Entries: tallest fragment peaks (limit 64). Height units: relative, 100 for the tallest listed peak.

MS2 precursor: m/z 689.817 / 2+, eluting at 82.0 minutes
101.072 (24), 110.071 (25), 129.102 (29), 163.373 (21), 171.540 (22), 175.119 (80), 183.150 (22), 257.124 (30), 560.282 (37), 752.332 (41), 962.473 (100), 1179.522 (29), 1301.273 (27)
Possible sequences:
1. QAGC(cam)PLYMGPER: high, 90%
Modifications: carbamidomethylation on C4
Chemical formula: C58H91N17O18S2
Theoretical neutral mass: 1377.6169 Da
Share of listed intensity explained: 62%
Cleavages seen: 5 of 11
Measured neutral mass: 1377.619 Da
Residues the ladder does not order: Q1-A2, P5-L6, Y7-E11
Identified fragments:
962.47 → y8
175.12 → y1
752.33 → y6
257.12 → b3
1179.52 → y10
101.07 → a1

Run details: The sample was obtained from Caenorhabditis elegans. Recorded for this sample: material: whole animals, neuronal proteins labelled by TurboID; genotype: pan-neuronal pkc-1(A160E) gain of function; pan-neuronal TurboID; time: young adult; extract: streptavidin-enriched proteins, total peptides. Digestion was done with trypsin. Instrument: Q Exactive HF (fragmentation by HCD).